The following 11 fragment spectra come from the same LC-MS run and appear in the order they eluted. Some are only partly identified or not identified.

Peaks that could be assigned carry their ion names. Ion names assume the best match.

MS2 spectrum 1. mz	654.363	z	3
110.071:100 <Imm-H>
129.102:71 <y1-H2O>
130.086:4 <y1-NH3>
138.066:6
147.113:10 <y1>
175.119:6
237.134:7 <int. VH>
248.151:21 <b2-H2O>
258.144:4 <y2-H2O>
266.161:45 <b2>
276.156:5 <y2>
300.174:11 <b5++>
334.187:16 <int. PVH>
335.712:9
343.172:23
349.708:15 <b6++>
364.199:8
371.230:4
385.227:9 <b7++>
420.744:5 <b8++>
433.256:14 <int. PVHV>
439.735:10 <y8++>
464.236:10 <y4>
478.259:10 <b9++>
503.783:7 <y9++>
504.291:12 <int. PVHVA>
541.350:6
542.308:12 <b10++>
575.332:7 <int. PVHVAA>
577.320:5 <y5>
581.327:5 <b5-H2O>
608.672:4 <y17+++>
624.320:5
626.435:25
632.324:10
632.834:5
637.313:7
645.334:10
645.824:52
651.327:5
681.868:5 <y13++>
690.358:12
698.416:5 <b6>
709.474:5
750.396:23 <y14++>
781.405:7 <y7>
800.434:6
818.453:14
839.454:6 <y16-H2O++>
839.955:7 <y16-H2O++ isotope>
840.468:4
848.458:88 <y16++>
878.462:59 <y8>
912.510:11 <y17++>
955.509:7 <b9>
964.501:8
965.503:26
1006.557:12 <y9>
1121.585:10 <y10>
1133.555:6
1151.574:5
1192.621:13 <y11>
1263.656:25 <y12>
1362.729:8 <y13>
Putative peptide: HKPVHVAADKPGFLSTEK
Confidence: 0.90
Modified residues: none | Elemental formula: C89H141N25O25 | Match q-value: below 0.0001 | From protein: PEGA domain-containing protein (Amuc_1752, B2UML4) | Measured neutral mass: 1960.067 Da

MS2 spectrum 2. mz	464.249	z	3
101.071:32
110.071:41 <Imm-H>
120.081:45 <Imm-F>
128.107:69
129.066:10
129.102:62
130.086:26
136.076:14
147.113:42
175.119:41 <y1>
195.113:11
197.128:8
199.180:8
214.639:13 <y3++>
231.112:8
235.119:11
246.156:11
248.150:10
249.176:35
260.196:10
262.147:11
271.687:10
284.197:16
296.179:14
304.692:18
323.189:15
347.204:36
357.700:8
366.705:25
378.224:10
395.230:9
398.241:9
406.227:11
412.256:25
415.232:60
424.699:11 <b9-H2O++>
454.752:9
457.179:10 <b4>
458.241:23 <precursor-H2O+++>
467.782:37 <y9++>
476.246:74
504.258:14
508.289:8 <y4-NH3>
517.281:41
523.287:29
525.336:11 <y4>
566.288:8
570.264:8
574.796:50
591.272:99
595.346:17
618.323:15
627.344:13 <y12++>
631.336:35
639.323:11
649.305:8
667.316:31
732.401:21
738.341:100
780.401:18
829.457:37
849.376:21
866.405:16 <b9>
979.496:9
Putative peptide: HGFDPGLAAPPRR
Confidence: 0.90
Modified residues: none | Elemental formula: C62H95N21O16 | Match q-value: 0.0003 | From protein: Glycosyl transferase family 11 (Amuc_0942, B2UQN9) | Measured neutral mass: 1389.725 Da

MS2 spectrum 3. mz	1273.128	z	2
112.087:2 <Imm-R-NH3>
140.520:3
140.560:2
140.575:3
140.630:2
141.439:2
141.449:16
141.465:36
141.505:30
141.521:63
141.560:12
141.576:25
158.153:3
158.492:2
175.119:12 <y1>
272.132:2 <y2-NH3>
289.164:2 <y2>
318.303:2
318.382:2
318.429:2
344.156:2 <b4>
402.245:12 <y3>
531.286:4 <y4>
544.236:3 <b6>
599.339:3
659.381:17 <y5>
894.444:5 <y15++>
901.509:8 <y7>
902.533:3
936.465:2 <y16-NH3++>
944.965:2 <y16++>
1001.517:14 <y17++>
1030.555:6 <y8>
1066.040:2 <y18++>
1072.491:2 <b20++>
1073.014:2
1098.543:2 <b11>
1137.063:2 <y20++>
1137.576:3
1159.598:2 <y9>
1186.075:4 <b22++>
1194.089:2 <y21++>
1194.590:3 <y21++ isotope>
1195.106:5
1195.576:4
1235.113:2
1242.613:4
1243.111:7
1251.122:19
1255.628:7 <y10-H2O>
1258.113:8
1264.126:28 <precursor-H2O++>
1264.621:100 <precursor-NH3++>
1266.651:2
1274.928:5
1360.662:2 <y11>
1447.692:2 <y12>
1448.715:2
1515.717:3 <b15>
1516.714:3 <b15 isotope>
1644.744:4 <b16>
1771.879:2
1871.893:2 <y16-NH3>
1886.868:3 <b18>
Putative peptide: SANAAEITPSRSSNEELEKELNR
Confidence: 0.99
Modified residues: none | Elemental formula: C103H173N33O42 | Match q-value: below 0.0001 | From protein: Uncharacterized protein (Amuc_1100, B2UR41) | Measured neutral mass: 2544.241 Da

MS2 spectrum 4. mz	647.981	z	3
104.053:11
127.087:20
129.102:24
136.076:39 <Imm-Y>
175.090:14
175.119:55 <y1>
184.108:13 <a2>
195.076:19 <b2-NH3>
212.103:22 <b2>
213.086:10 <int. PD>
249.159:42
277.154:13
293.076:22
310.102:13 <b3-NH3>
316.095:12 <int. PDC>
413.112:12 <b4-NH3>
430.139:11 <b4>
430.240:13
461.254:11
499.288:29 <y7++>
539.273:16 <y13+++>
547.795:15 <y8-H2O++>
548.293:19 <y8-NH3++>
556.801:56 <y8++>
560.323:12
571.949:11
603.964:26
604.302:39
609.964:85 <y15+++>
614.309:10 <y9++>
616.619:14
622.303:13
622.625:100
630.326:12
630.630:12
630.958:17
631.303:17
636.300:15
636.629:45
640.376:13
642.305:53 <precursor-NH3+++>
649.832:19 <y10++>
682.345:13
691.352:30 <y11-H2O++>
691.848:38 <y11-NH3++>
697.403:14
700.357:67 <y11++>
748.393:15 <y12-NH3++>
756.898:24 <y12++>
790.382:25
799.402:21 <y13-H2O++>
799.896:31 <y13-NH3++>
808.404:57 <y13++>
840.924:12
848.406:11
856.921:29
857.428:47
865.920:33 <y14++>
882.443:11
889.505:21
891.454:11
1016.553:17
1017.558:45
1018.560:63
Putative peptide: NPDCITADDRVFYTRR
Confidence: 0.99
Modified residues: none | Elemental formula: C82H128N26O27S | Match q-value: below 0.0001 | From protein: site-specific DNA-methyltransferase (adenine-specific) (Amuc_1905, B2UNK3) | Measured neutral mass: 1940.921 Da

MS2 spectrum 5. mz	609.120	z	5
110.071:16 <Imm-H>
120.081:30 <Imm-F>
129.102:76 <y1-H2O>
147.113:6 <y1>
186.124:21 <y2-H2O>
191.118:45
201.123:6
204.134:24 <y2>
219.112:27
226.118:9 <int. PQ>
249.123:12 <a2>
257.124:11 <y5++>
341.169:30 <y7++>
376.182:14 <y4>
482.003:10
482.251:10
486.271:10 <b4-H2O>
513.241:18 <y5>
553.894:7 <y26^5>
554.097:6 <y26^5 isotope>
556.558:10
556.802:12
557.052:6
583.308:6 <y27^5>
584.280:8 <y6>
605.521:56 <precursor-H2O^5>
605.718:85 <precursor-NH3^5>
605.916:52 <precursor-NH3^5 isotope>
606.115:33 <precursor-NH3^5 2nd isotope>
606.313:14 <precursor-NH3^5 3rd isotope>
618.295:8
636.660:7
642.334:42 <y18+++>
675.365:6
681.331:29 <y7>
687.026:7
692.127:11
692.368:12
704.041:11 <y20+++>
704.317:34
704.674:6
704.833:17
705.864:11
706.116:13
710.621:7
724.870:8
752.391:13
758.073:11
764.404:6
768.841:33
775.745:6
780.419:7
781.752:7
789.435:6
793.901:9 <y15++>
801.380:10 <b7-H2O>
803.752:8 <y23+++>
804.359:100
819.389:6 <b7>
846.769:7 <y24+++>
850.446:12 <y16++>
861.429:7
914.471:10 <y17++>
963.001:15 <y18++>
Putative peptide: EFKVEADIGKPQIAYRETITAPAHGDGK
Confidence: 0.99
Modified residues: none | Elemental formula: C135H213N37O43 | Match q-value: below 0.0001 | From protein: Elongation factor G (fusA, B2UMU2) | Measured neutral mass: 3040.564 Da

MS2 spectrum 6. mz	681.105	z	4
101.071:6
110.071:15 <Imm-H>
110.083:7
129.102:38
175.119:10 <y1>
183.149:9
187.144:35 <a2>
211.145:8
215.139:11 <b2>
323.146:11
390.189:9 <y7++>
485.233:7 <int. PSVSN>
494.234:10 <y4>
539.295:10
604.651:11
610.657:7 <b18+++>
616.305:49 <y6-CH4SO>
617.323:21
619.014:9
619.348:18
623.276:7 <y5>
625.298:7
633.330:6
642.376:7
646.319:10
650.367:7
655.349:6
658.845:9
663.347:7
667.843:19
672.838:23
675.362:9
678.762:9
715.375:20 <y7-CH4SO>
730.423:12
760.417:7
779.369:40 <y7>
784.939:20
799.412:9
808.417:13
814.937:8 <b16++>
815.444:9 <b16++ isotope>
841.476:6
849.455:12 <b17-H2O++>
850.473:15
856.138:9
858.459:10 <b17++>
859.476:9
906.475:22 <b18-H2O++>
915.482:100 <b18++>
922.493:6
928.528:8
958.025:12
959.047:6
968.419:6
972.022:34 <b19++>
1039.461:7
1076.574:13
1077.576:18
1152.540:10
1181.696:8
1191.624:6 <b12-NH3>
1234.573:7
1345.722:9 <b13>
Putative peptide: TITGIAKEIGHSHPSVSNIVGEM[+15.9949]TAR
Confidence: 0.90
Modified residues: oxidation on M23 | Elemental formula: C115H193N35O39S | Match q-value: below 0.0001 | From protein: Transcriptional regulator, MarR family with acetyltransferase activity (Amuc_0834, B2UQD2) | Measured neutral mass: 2720.391 Da

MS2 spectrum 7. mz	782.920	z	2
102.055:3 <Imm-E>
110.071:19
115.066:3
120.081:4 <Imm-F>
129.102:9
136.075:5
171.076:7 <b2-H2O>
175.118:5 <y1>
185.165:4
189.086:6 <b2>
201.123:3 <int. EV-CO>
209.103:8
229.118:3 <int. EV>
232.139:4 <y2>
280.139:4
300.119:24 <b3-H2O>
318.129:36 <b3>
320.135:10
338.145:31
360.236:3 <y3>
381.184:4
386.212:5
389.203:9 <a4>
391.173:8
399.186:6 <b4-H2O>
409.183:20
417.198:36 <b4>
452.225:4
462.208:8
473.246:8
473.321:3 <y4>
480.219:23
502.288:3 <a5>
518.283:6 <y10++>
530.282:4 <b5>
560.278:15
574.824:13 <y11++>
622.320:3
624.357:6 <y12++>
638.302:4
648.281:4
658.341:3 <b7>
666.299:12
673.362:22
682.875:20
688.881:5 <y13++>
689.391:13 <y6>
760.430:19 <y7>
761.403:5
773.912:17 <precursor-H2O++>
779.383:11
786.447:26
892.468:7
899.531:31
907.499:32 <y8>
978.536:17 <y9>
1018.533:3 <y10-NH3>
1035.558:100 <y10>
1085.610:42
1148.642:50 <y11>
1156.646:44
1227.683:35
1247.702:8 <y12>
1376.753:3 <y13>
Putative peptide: STEVIGAFASELKGR
Confidence: 0.99
Modified residues: none | Elemental formula: C68H113N19O23 | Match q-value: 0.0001 | From protein: Dihydroorotate dehydrogenase (quinone) (pyrD, B2UNA2) | Measured neutral mass: 1563.825 Da

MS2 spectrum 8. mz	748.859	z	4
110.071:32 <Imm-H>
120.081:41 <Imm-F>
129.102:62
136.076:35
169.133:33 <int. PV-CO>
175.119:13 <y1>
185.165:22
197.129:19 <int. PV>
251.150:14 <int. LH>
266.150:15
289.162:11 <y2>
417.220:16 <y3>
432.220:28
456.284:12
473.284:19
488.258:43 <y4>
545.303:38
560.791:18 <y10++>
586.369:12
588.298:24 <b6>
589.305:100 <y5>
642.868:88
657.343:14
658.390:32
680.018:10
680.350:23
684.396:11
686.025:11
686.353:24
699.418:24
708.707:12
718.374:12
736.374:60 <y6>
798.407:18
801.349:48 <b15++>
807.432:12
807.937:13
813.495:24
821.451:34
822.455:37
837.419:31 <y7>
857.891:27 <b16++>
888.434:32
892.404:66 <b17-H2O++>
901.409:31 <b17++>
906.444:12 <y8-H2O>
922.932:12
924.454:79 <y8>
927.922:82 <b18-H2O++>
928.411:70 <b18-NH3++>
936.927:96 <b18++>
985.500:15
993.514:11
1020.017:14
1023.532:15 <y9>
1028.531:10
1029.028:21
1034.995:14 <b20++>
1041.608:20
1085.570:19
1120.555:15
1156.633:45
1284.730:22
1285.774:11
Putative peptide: KGDSSLPFCDLHGEDISAPVSTFTAQNR
Confidence: 0.99
Modified residues: none | Elemental formula: C128H198N36O45S | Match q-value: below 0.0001 | From protein: Glycosyl transferase family 51 (Amuc_2122, B2UPQ3) | Measured neutral mass: 2991.407 Da
Likely also present: VIKDLDNLLALNR/2 at m/z 748.94, with b4 (456.284), y4 (473.284), y5 (586.369), b6 (684.396), y7 (813.495), y9 (1041.608), y10 (1156.633), y11 (1284.730)

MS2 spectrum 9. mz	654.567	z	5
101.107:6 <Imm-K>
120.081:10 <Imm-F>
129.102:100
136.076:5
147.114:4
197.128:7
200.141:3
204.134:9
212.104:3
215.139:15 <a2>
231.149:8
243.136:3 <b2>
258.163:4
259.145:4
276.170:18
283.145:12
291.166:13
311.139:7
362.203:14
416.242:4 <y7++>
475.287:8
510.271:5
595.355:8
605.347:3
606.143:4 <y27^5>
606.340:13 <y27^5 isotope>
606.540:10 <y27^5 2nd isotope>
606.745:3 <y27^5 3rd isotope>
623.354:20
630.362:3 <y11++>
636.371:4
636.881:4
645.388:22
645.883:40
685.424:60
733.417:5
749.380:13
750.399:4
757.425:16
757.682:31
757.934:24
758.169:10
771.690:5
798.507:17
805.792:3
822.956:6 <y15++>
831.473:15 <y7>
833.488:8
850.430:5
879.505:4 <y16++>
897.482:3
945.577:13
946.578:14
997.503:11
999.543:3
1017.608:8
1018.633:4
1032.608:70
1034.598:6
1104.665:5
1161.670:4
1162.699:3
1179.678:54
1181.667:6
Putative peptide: ELPNLHLKGLQMHIGSQLTQAKPFLEAVR
Confidence: 0.60
Not ruled out: something unlisted (0.40)
Measured neutral mass: 3267.799 Da
Likely also present: KFSFLPIIASGK/2 at m/z 654.39, with y1 (147.114), y2 (204.134), b2 (276.170), y3 (291.166), y4 (362.203), y5 (475.287), b4 (510.271), b5 (623.354), y7 (685.424), y8 (798.507), y9 (945.577), b8 (946.578), y10 (1032.608), b11 (1161.670), y11 (1179.678)

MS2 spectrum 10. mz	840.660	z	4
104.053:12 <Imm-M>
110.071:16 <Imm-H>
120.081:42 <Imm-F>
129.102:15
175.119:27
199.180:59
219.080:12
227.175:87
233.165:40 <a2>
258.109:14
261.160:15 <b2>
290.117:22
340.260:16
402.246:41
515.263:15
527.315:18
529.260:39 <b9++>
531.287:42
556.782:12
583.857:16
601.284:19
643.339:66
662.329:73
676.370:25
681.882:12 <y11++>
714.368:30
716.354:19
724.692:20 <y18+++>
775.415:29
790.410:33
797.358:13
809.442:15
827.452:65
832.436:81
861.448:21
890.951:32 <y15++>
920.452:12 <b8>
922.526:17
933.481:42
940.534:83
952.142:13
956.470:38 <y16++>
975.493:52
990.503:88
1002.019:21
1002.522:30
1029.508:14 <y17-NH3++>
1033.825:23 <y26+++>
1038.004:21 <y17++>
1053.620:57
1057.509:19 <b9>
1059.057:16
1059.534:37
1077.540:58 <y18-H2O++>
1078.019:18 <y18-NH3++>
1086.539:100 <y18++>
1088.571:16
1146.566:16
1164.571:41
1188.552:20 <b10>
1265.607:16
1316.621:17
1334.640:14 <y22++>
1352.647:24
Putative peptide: FIMDKGIDHMPYMSCLDQATLLDYLRRN
Confidence: 0.90
Modified residues: none | Elemental formula: C147H231N39O43S4 | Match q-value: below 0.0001 | From protein: Response regulator receiver protein (Amuc_0857, B2UQF5) | Measured neutral mass: 3358.611 Da
Likely also present: ILLTEQEILLSTSSGTGLMEGAVR/3 at m/z 840.12, with y1 (175.119), b2 (227.175), b3 (340.260), y4 (402.246), y5 (531.287), y6 (662.329), y7 (775.415), b7 (827.452), y8 (832.436), y9 (933.481), b8 (940.534), y10 (990.503), b9 (1053.620), y12 (1164.571), y13 (1265.607), y14 (1352.647)

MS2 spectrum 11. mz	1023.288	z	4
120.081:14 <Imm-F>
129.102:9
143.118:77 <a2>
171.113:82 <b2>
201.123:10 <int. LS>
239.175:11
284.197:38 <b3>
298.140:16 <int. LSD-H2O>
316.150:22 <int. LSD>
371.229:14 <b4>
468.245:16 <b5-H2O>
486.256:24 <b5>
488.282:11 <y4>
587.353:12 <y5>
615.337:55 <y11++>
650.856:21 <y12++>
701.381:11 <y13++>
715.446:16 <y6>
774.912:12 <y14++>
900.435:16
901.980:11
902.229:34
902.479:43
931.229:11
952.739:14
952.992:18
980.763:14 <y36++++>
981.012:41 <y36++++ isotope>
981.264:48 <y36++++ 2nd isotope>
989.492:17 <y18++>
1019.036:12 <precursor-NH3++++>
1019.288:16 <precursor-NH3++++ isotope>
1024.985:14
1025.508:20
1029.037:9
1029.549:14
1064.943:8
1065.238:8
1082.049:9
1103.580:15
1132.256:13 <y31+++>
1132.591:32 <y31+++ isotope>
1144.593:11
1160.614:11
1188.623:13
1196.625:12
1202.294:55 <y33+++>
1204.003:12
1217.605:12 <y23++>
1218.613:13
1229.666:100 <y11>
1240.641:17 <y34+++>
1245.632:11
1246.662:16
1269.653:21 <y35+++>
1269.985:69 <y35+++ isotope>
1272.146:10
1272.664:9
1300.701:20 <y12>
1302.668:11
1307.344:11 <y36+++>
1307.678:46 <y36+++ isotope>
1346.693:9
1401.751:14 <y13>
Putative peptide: AVLSDPISDFLTRLKNASLAGNEEFTAPCSNIKVEIAR
Confidence: 0.90
Modified residues: none | Elemental formula: C179H293N49O58S | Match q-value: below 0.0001 | From protein: Small ribosomal subunit protein uS8 (rpsH, B2UQM4) | Measured neutral mass: 4089.123 Da

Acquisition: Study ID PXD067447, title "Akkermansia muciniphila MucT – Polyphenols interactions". Organism(s): Akkermansia muciniphila ATCC BAA-835. Conditions of this sample: strain: MucT (ATCC BAA-835); material: cells; medium: basal medium; treatment: vehicle control; time: 21 h. The proteins had been digested by trypsin. MS2 spectra: HCD, acquired on Orbitrap Exploris 480.